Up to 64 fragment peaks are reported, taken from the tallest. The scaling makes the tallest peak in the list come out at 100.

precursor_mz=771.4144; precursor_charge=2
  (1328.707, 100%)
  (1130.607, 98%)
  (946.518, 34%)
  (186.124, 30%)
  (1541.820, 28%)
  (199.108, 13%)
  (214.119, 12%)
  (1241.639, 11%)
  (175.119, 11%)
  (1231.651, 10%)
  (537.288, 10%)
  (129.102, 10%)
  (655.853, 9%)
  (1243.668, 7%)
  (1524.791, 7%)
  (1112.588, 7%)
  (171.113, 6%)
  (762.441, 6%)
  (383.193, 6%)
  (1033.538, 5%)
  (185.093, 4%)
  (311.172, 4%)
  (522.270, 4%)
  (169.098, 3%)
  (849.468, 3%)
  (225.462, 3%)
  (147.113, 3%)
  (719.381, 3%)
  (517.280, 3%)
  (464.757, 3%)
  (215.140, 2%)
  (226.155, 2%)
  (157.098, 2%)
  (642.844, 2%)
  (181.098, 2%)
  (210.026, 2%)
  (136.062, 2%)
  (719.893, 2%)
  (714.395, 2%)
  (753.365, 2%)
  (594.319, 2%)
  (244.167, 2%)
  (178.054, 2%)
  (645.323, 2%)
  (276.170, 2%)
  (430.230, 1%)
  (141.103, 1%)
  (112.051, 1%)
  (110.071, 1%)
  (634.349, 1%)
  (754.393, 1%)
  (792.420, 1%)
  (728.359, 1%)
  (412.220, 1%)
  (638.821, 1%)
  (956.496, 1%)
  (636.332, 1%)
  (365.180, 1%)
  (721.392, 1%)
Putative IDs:
* NVPTPSPSPKPQHR [99%]
PTMs: none | Formula: C67H108N22O20 | Precursor error: +2.1 ppm | Explained intensity: 83% | Bond coverage: 10 of 13 | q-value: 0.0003 | Protein match: Fatty acid elongase 2 (ELO2, P25358) | Location: 331-344 | Protein's organism: Saccharomyces cerevisiae
Ion assignments:
y12: 1328.707
y10: 1130.607
y8: 946.518
a2: 186.124
parent: 1541.820
PT internal: 199.108
b2: 214.119
y1: 175.119
y11: 1231.651
y4: 537.288
y12-H2O²⁺: 655.853
y10-H2O: 1112.588
PT-CO internal: 171.113
y6: 762.441
PTPS internal: 383.193
y9: 1033.538
PS internal: 185.093
b3: 311.172
y7: 849.468
y9²⁺: 517.280
y8-H2O²⁺: 464.757
PK internal: 226.155
PS-CO internal: 157.098
PT-H2O internal: 181.098
y13²⁺: 714.395
Imm-H: 110.071
b4: 412.220

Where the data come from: Species listed for the study: Chlamydomonas reinhardtii and Saccharomyces cerevisiae. The sample: material: cell lysate; medium: full medium with 2% glucose; extract: GFP-Trap co-immunoprecipitation, on-bead tryptic digest. The peptides result from digestion with trypsin. Instrument | Q Exactive HF. Peaks come from MaxQuant's processed lists, in which most multiply charged fragments are given as 1+.